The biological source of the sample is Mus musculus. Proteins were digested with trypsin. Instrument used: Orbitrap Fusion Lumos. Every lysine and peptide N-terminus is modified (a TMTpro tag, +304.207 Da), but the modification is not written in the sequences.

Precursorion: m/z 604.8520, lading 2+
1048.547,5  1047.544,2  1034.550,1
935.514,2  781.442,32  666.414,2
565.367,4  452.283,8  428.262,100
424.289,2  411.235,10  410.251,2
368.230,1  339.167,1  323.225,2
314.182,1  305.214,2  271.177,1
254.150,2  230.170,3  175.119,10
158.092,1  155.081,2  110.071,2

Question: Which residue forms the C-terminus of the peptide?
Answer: That is arginine (R).

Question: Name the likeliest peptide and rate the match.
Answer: FITDPGVR
Probability: 0.99

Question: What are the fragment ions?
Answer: 155.08: internal-PG, 158.09: y1-NH3, 175.12: y1, 254.15: internal-PGV, 305.21: tag ion, 314.18: y3-NH3, 410.25: y4-H2O, 411.24: y4-NH3, 424.29: a1, 428.26: y4, 452.28: b1, 565.37: b2, 666.41: b3, 781.44: b4, 935.51: b6

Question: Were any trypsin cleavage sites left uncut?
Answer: There are none.

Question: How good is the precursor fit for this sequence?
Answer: Calculation gives m/z 604.8516, hence an error of +0.7 ppm.

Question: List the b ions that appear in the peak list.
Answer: b1, b2, b3, b4 and b6.

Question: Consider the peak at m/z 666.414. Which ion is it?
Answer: m/z 666.414 is b3: the first 3 residues (FIT), charge 1+.